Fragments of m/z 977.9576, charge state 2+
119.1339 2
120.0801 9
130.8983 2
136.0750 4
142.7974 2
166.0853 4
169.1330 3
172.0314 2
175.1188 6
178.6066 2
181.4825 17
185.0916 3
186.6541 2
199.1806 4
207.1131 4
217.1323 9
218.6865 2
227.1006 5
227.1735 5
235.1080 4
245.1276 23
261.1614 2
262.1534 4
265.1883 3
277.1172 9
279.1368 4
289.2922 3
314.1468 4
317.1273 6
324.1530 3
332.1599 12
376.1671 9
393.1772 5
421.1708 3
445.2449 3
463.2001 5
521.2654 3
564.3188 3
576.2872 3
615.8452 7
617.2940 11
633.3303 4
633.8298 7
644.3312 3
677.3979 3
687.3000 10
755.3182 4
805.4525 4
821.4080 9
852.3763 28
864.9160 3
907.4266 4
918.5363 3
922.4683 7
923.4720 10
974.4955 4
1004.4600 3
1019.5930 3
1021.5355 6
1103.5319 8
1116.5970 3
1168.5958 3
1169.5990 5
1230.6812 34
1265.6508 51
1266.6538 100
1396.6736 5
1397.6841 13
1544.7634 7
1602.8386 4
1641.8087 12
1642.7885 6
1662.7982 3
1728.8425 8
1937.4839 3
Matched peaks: 120.0801 Imm-F, 136.0750 Imm-Y, 166.0853 y1+, 207.1131 a2+, 235.1080 b2+, 277.1172 y2-H2O+, 393.1772 a4+, 421.1708 b4+, 617.2940 b6+, 755.3182 y6+, 852.3763 y7+, 974.4955 b9+, 1103.5319 b10+, 1642.7885 b15-H2O+
ID: YAGEPVPFIEPPESFEF 90%
Modifications: none; Error: -1.5 ppm; Backbone bonds with an ion: 7 of 16; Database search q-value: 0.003; Source protein: Leucine-rich PPR motif-containing protein, mitochondrial (LRPPRC, P42704); Location: 1365-1381; Precursor neutral mass: 1953.901 Da; Stretches of unproven order: Y1-A2, G3-E4, P5-V6, P7-I9, P12-E16

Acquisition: Taxonomy: Homo sapiens. The sample: strain: HEK293T; material: cells; genotype: overexpression of FLAG-tagged LARS; extract: anti-FLAG affinity purification, in-gel digest of LARS band. Enzyme: trypsin. The instrument in this experiment was Orbitrap Eclipse.